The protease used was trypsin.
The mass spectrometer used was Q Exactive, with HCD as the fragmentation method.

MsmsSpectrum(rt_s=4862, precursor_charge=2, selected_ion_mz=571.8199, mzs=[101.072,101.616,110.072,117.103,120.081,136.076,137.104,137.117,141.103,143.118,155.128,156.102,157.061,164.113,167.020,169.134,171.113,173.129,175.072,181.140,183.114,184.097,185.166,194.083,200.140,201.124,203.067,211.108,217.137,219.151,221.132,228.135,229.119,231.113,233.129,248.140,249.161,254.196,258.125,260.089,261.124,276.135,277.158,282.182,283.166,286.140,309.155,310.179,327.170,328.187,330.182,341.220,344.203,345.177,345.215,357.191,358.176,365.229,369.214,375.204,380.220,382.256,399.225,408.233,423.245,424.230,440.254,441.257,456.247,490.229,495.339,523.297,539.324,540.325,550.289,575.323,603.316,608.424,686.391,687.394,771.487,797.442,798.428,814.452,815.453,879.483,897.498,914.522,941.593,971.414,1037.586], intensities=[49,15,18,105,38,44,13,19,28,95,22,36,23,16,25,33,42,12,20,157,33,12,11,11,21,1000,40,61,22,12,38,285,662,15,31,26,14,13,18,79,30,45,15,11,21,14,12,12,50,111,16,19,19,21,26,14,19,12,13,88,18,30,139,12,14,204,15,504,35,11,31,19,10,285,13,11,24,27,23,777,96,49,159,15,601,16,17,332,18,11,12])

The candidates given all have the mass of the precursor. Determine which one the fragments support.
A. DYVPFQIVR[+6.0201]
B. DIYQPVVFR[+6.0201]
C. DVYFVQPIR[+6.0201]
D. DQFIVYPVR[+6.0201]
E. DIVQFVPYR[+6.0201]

Choice E, DIVQFVPYR[+6.0201]. Matches (b and y ions) = 1 for A, 3 for B, 1 for C, 3 for D and 12 for E.

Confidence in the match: very strong, 99%
Peak labels: y1 181.140; y2 344.203; y3 441.257; y4 540.325; y5 687.394; y6 815.453; y6++ 408.233; y7 914.522; b2 229.119; b3 328.187; b4 456.247; b5 603.316; y1-NH3 164.113; y3-H2O 423.245; y3-NH3 424.230; y4-NH3 523.297; y6-NH3 798.428; y7-NH3 897.498; b2-H2O 211.108; b3-H2O 310.179; a2 201.124; a5 575.323; int VQ-CO 200.140; int VQ 228.135; int PY-CO 233.129; int QF-CO 248.140; int PY 261.124; int QF 276.135; int IVQ 341.220; int VQF 375.204; Imm-Q 101.072; Imm-F 120.081; Imm-Y 136.076